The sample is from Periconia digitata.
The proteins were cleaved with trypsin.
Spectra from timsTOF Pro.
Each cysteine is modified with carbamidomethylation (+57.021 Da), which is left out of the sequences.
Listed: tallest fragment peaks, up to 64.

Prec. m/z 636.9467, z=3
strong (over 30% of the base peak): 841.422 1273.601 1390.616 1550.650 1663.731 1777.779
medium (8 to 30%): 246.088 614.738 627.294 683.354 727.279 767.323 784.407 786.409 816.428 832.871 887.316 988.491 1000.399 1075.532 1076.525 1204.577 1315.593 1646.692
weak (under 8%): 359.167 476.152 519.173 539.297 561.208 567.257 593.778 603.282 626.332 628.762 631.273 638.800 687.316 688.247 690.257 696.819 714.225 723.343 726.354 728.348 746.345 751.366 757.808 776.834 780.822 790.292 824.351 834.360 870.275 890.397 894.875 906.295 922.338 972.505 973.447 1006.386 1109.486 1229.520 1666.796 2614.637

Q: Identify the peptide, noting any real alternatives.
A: MNICGEESFGTGSNHIR, very high, 99%

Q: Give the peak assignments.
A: 539.297 y4; 626.332 y5; 683.354 y6; 784.407 y7; 841.422 y8; 988.491 y9; 1075.532 y10; 1204.577 y11; 1390.616 y13; 1550.650 y14; 1663.731 y15; 1777.779 y16; 246.088 b2; 359.167 b3; 593.778 y11-H2O^2; 1315.593 y12-H2O; 687.316 y13-NH3^2; 767.323 y14-NH3^2; 1646.692 y15-NH3; 688.247 b6-NH3; 631.273 p-NH3^3

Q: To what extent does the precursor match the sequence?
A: Calculation gives m/z 636.9491, hence an error of -3.7 ppm.

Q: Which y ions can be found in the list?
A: y4, y5, y6, y7, y8, y9, y10, y11, y13, y14, y15 and y16.